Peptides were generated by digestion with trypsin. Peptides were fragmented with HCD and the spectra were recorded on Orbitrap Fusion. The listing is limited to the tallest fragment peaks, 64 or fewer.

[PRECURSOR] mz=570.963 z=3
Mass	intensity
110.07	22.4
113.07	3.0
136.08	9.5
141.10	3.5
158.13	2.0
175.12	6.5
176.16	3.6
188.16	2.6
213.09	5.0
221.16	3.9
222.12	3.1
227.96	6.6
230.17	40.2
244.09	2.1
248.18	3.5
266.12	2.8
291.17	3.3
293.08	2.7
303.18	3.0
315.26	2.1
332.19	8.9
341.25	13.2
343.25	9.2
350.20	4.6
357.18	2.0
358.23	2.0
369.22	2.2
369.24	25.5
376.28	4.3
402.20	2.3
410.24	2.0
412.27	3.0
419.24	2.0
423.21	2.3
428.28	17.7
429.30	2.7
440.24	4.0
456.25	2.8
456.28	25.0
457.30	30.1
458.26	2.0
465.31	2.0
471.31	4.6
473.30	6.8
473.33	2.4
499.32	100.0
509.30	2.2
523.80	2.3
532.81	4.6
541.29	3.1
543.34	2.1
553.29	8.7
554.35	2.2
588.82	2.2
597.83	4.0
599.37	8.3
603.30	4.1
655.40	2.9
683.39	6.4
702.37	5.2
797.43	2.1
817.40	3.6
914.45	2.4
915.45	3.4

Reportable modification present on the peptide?
Yes. What should be reported: a TMT 6/10/11-plex tag on the N-terminus.

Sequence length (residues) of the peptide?
Peptide length = 12 residues.

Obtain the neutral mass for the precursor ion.
The neutral mass is 1709.867 Da, from (m/z − 1.00728) × 3.

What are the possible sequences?
(tmt)-LNPENPDVYHQR
Posterior probability: 99%
Alternative assignments: -

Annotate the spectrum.
ion	m/z
immonium H	110.07
immonium Y	136.08
y1	175.12
intact tag	230.17
y2	303.18
a1	315.26
b1	343.25
y3-NH3	423.21
a2	429.30
y3	440.24
b2	457.30
b3	554.35
y4	603.30
a4	655.40
b4	683.39
y5	702.37
b5	797.43
y6	817.40
y7	914.45

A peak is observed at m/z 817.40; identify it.
The peak at m/z 817.40 is assigned to y6, which represents the last 6 residues (DVYHQR), charge 1+.

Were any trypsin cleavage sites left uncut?
Zero.

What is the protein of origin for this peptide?
RE66761p (Tom70, Q8MT29), residues 363 to 374.